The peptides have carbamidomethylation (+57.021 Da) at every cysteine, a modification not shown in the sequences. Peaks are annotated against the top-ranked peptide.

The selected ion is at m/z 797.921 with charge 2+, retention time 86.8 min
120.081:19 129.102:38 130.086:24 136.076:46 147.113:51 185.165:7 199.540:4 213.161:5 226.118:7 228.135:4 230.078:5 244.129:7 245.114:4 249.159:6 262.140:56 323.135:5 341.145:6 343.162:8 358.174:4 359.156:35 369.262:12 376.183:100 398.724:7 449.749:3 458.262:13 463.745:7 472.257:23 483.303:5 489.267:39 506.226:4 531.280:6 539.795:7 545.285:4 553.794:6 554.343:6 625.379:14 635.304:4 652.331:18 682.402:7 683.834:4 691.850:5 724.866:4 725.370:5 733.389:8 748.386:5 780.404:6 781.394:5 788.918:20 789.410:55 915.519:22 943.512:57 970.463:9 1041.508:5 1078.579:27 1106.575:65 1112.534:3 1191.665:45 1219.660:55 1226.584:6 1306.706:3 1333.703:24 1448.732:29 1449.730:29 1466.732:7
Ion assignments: 147.113 [y1], 262.140 [y2], 376.183 [y3], 489.267 [y4], 652.331 [y5], 970.463 [y8], 1041.508 [y9], 1112.534 [y10], 1226.584 [y11], 691.850 [y12^2], 748.386 [y13^2], 213.161 [b2], 369.262 [b3], 483.303 [b4], 554.343 [b5], 625.379 [b6], 682.402 [b7], 398.724 [b8^2], 943.512 [b9], 472.257 [b9^2], 1106.575 [b10], 553.794 [b10^2], 1219.660 [b11], 1333.703 [b12], 1448.732 [b13], 724.866 [b13^2], 129.102 [y1-H2O], 130.086 [y1-NH3], 244.129 [y2-H2O], 245.114 [y2-NH3], 358.174 [y3-H2O], 359.156 [y3-NH3], 635.304 [y5-NH3], 781.394 [y6-H2O], 463.745 [b9-NH3^2], 545.285 [b10-NH3^2], 185.165 [a2], 915.519 [a9], 1078.579 [a10], 1191.665 [a11], 788.918 [precursor-H2O^2], 789.410 [precursor-NH3^2], 228.135 [internal IN], 230.078 [internal ND], 343.162 [internal IND], 506.226 [internal YIND], 120.081 [imm. F], 136.076 [imm. Y], 725.370 [b13^2 13C], 1449.730 [b13 13C]
Candidate peptides:
#1 VLRNAAGNFYINDK, 99%
PTMs: none | Calculated mass: 1593.8263 Da | Intensity explained: 92% | Protein match: Delta-1-pyrroline-5-carboxylate dehydrogenase, mitochondrial (ALDH4A1, P30038) | Organism: Homo sapiens

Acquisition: Sample from Homo sapiens. The sample: method: Q Exactive, LC-MS/MS. Proteolysis was carried out with trypsin. Fragmentation was carried out by HCD.